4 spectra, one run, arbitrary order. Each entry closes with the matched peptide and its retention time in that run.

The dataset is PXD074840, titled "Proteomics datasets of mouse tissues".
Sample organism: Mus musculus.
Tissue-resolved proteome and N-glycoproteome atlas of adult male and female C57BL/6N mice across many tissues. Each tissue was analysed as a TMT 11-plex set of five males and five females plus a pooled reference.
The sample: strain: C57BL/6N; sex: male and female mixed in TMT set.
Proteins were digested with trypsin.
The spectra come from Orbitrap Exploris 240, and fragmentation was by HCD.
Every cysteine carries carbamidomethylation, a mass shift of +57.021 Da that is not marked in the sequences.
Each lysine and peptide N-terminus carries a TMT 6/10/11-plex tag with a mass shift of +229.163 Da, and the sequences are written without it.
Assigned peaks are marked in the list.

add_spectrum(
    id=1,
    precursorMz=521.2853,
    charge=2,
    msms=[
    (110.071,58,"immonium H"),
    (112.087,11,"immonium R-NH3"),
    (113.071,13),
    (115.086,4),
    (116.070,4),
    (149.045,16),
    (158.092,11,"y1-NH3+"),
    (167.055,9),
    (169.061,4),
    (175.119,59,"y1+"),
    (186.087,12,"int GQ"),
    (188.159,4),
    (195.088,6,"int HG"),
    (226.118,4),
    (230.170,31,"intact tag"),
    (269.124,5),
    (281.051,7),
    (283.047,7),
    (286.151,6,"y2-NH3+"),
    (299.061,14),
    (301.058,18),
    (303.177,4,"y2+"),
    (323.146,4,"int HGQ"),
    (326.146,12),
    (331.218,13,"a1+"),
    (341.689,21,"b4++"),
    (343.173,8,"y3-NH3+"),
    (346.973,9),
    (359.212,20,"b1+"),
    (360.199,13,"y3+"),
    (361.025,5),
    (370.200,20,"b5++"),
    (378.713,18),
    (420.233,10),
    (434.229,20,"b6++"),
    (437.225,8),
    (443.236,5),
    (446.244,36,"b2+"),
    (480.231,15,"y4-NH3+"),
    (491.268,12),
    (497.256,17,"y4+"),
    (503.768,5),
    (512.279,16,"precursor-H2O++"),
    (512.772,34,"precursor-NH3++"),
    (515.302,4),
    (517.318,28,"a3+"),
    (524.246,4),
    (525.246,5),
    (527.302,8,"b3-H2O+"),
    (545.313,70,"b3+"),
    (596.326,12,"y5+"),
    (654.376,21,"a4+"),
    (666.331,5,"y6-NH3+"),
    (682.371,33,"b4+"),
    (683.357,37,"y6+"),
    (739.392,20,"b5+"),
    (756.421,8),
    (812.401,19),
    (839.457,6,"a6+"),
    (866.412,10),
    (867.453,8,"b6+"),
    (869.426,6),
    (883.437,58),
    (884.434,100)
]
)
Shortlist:
1. ESVHGQR (99%)
RT: 8.5 min

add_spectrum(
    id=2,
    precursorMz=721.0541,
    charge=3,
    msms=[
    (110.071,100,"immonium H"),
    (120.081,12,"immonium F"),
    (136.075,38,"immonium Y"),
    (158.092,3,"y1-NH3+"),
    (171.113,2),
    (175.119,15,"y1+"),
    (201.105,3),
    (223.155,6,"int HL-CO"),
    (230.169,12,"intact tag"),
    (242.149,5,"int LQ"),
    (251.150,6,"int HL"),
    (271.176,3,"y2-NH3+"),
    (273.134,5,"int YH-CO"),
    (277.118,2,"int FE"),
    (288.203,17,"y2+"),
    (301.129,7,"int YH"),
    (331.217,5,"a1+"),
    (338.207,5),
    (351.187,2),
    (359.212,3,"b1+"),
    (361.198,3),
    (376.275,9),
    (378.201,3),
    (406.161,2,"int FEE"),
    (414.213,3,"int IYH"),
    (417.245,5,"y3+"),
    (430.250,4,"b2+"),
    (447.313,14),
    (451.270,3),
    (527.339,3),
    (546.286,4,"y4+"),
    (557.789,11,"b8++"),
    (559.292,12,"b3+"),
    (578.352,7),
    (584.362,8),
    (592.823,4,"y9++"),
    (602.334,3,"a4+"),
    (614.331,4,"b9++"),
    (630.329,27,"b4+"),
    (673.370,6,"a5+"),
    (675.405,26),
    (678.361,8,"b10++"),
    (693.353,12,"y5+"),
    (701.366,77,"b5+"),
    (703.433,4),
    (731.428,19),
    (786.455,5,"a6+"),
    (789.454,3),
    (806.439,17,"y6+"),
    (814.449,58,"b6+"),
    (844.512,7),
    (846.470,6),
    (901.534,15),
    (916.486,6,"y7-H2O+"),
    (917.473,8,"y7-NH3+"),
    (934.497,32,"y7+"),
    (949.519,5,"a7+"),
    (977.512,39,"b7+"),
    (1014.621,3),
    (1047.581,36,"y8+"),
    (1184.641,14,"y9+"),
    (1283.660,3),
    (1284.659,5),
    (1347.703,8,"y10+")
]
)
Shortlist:
1. EAEAAIYHLQLFEELR (99%)
RT: 67.9 min

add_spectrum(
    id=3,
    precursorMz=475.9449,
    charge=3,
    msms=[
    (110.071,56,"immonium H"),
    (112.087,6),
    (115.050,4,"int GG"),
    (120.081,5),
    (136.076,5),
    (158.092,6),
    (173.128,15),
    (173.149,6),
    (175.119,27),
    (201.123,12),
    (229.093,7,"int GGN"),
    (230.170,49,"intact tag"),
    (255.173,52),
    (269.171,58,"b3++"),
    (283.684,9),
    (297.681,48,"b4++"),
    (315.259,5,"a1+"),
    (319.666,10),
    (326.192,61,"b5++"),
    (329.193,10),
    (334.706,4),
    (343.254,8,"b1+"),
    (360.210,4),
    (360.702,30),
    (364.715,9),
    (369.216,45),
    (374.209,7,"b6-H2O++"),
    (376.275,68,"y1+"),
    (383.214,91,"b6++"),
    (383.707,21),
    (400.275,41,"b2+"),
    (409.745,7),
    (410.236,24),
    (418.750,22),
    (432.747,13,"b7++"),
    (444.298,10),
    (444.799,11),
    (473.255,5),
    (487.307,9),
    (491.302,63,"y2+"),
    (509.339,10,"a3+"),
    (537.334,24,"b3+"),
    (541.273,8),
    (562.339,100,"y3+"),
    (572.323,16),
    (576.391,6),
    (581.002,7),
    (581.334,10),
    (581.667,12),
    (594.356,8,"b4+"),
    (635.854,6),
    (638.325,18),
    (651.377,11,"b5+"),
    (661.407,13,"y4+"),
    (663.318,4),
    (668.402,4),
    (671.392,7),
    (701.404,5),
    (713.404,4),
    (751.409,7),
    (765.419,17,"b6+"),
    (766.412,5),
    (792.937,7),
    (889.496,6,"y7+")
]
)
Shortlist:
1. LGHGGNVADK (99%)
RT: 26.0 min

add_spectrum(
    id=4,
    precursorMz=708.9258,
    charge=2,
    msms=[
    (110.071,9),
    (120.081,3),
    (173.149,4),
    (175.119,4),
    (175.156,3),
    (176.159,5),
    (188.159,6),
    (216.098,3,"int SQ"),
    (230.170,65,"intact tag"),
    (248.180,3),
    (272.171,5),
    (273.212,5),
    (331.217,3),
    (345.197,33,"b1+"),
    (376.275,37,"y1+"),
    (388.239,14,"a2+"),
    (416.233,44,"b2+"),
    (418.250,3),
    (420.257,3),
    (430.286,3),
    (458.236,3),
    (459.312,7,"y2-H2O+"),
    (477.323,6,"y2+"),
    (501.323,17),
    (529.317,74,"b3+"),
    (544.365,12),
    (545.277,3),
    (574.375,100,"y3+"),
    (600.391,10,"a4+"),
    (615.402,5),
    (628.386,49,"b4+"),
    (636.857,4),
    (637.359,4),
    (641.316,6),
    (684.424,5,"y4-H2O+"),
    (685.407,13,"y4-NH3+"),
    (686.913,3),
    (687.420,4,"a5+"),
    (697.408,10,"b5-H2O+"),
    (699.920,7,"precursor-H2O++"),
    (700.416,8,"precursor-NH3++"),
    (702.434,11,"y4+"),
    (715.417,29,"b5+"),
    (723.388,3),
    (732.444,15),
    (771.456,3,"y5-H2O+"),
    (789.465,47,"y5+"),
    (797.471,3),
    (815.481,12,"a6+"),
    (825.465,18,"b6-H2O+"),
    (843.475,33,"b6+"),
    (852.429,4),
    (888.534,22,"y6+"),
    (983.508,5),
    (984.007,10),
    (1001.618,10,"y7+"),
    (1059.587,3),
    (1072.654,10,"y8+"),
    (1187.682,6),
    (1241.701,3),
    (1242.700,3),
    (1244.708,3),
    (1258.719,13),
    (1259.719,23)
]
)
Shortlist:
1. DALVSQPTK (99%)
RT: 34.7 min